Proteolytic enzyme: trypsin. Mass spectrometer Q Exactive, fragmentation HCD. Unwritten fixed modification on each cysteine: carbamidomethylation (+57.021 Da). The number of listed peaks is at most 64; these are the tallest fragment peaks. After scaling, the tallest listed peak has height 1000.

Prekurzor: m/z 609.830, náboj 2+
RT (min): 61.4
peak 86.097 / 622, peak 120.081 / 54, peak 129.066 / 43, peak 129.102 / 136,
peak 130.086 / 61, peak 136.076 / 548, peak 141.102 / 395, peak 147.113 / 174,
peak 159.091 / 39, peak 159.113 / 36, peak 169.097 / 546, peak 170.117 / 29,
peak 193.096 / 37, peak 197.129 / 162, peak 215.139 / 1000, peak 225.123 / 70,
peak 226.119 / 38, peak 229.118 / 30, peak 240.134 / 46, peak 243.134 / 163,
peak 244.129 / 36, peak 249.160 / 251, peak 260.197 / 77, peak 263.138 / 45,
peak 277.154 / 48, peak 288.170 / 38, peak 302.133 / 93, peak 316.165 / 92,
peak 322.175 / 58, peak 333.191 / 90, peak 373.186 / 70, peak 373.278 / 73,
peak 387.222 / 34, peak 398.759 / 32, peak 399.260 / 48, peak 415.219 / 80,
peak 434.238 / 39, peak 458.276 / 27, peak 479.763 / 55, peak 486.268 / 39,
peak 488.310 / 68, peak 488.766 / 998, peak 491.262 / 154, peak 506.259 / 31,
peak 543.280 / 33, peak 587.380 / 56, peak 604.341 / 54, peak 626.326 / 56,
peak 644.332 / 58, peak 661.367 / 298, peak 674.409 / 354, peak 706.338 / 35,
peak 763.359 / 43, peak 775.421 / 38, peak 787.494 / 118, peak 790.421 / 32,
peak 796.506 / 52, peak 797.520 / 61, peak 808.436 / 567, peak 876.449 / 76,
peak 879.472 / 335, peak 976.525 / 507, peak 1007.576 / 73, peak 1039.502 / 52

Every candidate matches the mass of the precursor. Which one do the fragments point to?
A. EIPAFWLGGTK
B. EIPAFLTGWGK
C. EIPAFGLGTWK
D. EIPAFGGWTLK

C: EIPAFGLGTWK. Number of matched b and y ions: 7 for A, 7 for B, 11 for C and 9 for D.

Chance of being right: 0.99
Ion assignments: 215.14 -> a2+ | 488.77 -> y9++ | 86.10 -> L/I immonium | 808.44 -> y7+ | 169.10 -> internal-PA | 976.53 -> y9+ | 141.10 -> internal-PA-CO | 879.47 -> y8+ | 661.37 -> y6+ | 147.11 -> y1+ | 243.13 -> b2+ | 491.26 -> y4+ | 129.10 -> y1-H2O+ | 316.17 -> y2-NH3+ | 333.19 -> y2+ | 373.19 -> internal-PAFG | 225.12 -> b2-H2O+ | 130.09 -> y1-NH3+ | 322.18 -> b3-H2O+ | 479.76 -> y9-H2O++ | 120.08 -> F immonium | 604.34 -> y5+ | 486.27 -> internal-PAFGL | 159.09 -> W immonium | 434.24 -> y3+ | 790.42 -> y7-H2O+
Probably co-isolated: LYDKEGLGYISVDLLK, charge 3, m/z 609.34; its peaks: 260.20 -> y2+ | 277.15 -> b2+ | 373.28 -> y3+ | 488.31 -> y4+ | 587.38 -> y5+ | 674.41 -> y6+ | 706.34 -> b6+ | 787.49 -> y7+ | 876.45 -> b8+ | 1007.58 -> y9+ | 1039.50 -> b9+